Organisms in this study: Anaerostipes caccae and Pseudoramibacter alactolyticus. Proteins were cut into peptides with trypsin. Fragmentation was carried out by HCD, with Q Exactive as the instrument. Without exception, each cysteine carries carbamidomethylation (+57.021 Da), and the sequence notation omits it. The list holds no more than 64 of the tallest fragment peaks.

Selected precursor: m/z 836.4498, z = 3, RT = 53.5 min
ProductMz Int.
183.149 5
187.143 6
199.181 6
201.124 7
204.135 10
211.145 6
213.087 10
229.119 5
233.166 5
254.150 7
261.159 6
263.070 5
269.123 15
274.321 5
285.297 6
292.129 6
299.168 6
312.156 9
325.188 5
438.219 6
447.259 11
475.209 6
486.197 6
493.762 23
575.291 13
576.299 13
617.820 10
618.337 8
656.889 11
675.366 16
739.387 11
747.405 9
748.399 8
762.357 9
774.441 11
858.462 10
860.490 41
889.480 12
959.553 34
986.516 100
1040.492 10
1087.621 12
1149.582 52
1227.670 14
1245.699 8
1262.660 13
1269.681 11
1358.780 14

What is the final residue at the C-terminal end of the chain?
It is lysine (K).

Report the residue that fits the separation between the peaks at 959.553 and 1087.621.
The residue mass of glutamine (Q) is 128.059, which matches the gap of 128.068.

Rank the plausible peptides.
KIGSVDFLVQGTIYPDVVESGVGK (0.99)

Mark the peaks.
int. VE-CO	201.124
y2	204.135
int. PD	213.087
int. VE	229.119
int. FL-CO	233.166
int. FL	261.159
int. PDV	312.156
y5	447.259
y10++	493.762
y11++	575.291
y6	576.299
y7	675.366
b7	747.405
y8	774.441
b16-H2O++	858.462
b8	860.490
y9	889.480
b9	959.553
y10	986.516
b10	1087.621
y11	1149.582
b12-H2O	1227.670
b12	1245.699
y12	1262.660
b13	1358.780

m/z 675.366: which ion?
The m/z 675.366 peak is y7, meaning the last 7 residues (VESGVGK), charge 1+.

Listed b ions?
b7, b8, b9, b10, b12 and b13.

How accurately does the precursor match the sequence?
The m/z calculates to 836.4512, so the error is -1.7 ppm.

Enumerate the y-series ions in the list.
y2, y5, y6, y7, y8, y9, y10, y11 and y12.